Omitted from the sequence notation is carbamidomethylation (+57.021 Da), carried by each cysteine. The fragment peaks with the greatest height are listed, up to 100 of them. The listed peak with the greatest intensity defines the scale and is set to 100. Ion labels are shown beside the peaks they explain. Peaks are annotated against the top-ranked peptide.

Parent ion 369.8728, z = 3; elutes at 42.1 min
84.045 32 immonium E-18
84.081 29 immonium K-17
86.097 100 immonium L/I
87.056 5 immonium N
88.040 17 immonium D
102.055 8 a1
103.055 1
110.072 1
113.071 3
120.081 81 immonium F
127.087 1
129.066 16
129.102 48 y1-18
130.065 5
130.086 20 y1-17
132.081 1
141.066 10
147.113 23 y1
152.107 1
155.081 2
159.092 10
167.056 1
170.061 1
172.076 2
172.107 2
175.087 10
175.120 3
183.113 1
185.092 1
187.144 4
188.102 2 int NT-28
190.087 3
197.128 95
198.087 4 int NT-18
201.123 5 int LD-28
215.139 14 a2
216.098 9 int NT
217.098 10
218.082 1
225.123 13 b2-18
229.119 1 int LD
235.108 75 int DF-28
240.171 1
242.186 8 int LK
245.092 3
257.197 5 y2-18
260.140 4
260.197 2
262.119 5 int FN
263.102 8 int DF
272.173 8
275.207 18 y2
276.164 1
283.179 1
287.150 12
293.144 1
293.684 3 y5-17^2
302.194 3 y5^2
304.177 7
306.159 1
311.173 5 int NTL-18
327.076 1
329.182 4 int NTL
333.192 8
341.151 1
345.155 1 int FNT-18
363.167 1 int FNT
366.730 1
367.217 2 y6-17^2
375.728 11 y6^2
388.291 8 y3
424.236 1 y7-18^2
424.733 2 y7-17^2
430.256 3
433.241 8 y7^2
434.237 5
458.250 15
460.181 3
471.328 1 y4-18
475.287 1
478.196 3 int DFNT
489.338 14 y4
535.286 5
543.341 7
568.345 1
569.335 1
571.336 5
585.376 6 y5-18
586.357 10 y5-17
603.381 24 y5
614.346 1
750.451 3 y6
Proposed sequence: ELDFNTLKK
Estimated probability: 99%
Modified residues: none; Formula: C50H82N12O16; Calculated mass: 1106.5972 Da; Error: -0.5 ppm; Explained intensity: 69%; Bond coverage: 7 of 8; Protein's organism: Dreissena polymorpha; Precursor neutral mass: 1106.597 Da; Residues whose order the peaks leave open: E1-L2

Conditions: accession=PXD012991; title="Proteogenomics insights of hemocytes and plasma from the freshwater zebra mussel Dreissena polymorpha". Sample species: Dreissena polymorpha. Digestion protease: trypsin. The data come from Q Exactive.